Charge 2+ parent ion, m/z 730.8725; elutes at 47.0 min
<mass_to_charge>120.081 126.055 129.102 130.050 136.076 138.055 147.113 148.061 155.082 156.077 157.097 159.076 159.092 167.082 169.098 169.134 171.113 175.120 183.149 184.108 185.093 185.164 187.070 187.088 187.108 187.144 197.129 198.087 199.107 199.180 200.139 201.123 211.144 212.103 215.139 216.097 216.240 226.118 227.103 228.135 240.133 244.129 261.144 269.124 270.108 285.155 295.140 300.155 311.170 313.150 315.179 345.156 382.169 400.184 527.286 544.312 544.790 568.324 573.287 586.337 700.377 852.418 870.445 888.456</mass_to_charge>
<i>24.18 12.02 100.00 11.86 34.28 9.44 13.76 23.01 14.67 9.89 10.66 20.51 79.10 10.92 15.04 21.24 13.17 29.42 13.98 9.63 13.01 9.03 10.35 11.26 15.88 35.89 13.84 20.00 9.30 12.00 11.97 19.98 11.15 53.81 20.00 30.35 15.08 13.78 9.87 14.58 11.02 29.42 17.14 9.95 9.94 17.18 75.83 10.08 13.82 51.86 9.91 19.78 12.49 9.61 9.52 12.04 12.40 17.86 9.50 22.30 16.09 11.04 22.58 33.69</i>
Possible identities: {"TGWKLNTSPNTIE": 0.99}
Modified residues: none; Elemental formula: C64H101N17O22; Precursor error: -0.2 ppm; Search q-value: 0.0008; Observed mass: 1459.730 Da; Peptide ends: one end was not made by the enzyme; Order not shown by the fragments: T1-G2, K4-L5, T7-S8, P9-T11
Matched peaks: {"y1-H2O": 130.050, "y1": 148.061, "b2": 159.076, "immonium W": 159.092, "y2": 261.144, "int PNT-H2O": 295.140, "int PNT": 313.150, "b3": 345.156, "int NTSP": 400.184, "b5-H2O": 568.324, "y5": 573.287, "b5": 586.337, "b6": 700.377, "b8-H2O": 870.445, "b8": 888.456}

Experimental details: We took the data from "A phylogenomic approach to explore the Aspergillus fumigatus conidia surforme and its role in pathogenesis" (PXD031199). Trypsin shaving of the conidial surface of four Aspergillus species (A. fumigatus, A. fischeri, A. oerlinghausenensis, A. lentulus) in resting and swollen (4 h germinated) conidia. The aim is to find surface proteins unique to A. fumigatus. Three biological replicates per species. Conditions of this sample: material: conidial surface peptides (trypsin shaving); medium: potato dextrose agar. The proteins underwent trypsin digestion. The peptides were measured on Q Exactive HF.